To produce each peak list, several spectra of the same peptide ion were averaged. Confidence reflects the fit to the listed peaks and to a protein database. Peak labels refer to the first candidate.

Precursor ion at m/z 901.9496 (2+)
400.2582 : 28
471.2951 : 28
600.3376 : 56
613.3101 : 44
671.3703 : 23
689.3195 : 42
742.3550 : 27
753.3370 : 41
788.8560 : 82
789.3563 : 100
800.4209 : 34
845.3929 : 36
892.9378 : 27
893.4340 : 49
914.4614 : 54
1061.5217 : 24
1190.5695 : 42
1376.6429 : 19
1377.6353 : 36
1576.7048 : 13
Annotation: 400.2582 y3 +RPK, 471.2951 y4 +A, 600.3376 y5 +E, 671.3703 y6 +A, 800.4209 y7 +E, 914.4614 y8 +N, 1061.5217 y9 +F, 1190.5695 y10 +E, 1376.6429 y12 +GE, 753.3370 y13++ +E, 1576.7048 y14 +A, 788.8560 y14++, 845.3929 y15++ +L, 613.3101 b6, 742.3550 b7 +E, 892.9378 precursor-H2O++, 893.4340 precursor-NH3++, 789.3563 y14++ M+1
Candidate sequences:
1. LLAEGEEFNEAEARPK	0.99
Monoisotopic mass: 1801.8846 Da
Matched intensity: 90%
Order not shown by the fragments: G5-E6, R14-K16

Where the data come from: The biological material was derived from Zea mays. Method used for fragmentation: CID.